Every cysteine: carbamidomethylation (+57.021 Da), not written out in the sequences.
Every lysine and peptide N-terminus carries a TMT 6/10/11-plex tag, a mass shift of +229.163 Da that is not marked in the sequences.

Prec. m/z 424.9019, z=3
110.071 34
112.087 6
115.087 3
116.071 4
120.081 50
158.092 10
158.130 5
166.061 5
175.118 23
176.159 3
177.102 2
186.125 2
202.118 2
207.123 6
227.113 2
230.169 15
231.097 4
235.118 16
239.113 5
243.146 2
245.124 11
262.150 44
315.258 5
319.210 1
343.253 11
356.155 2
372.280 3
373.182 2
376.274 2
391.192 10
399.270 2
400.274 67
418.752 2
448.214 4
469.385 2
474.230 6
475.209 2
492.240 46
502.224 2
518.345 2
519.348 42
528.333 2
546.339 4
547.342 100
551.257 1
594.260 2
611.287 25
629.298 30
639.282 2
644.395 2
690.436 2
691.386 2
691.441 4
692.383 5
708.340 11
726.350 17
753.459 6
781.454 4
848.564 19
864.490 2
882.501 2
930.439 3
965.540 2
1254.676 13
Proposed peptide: LGFPHTESR - 0.99
Calculated monoisotopic mass: 1271.6825 Da
Precursor mass error: +1.1 ppm
Intensity explained: 85%
Bonds covered: 8 of 8
Protein: Oxysterol-binding protein (NEMVEDRAFT_v1g163524, A7RWH9)
Residues: 272-280
Taxon: Nematostella vectensis
Residues whose order the peaks leave open: none
Interpreted peaks: imm(H) 110.071; imm(R-NH3) 112.087; imm(F) 120.081; y1-NH3+ 158.092; y1+ 175.118; PH-CO internal 207.123; intact tag 230.169; TE internal 231.097; PH internal 235.118; HT internal 239.113; y2-NH3+ 245.124; y2+ 262.150; a1+ 315.258; b1+ 343.253; a2+ 372.280; y3-H2O+ 373.182; y3+ 391.192; b2+ 400.274; y4-H2O+ 474.230; y4-NH3+ 475.209; y4+ 492.240; a3+ 519.348; b3+ 547.342; y5-H2O+ 611.287; y5+ 629.298; b4+ 644.395; y6-H2O+ 708.340; y6+ 726.350; a5+ 753.459; b5+ 781.454; b6-H2O+ 864.490; b6+ 882.501; y8+ 930.439

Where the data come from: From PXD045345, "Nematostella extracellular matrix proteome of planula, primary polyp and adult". The origin of the sample is Nematostella vectensis. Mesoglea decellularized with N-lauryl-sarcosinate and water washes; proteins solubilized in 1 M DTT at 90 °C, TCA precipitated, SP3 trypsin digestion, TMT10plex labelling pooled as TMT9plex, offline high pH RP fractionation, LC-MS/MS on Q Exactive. Recorded for this sample: material: decellularized mesoglea (extracellular matrix). Cleavage enzyme: trypsin. Tandem mass spectra were obtained on Q Exactive.